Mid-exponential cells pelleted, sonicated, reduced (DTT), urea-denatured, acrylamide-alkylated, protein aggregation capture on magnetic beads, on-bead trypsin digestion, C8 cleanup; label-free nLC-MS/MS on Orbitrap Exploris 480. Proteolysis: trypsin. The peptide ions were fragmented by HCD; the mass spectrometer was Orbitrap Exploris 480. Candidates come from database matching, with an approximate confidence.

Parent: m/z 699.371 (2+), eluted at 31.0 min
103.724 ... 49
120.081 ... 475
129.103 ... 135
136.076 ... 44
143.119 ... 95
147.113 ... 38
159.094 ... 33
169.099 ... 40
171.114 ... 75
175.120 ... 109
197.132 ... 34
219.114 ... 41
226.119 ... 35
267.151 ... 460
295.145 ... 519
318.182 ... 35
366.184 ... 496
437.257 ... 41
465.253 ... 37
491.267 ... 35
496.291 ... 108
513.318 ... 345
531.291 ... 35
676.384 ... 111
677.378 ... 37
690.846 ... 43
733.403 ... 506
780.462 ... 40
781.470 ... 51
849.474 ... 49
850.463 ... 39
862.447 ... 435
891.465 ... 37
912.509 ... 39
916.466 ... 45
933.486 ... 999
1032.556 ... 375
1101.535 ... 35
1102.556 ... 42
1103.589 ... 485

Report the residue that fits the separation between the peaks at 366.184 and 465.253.
The separation is 99.069, consistent with valine (V) at residue mass 99.068.

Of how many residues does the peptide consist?
Length: 12 residues.

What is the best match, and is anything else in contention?
FFAVAEGYPQLR
Chance of being right: 0.99

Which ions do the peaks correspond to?
120.081 is imm. F; 136.076 is imm. Y; 143.119 is int AV-CO; 171.114 is int AV; 175.120 is y1; 219.114 is int FA; 226.119 is int PQ; 267.151 is a2; 295.145 is b2; 318.182 is int FAV; 366.184 is b3; 437.257 is a4; 465.253 is b4; 496.291 is y4-NH3; 513.318 is y4; 676.384 is y5; 733.403 is y6; 862.447 is y7; 916.466 is y8-NH3; 933.486 is y8; 1032.556 is y9; 1103.589 is y10

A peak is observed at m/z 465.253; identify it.
At m/z 465.253 the ion is b4, which denotes the first 4 residues (FFAV), charge 1+.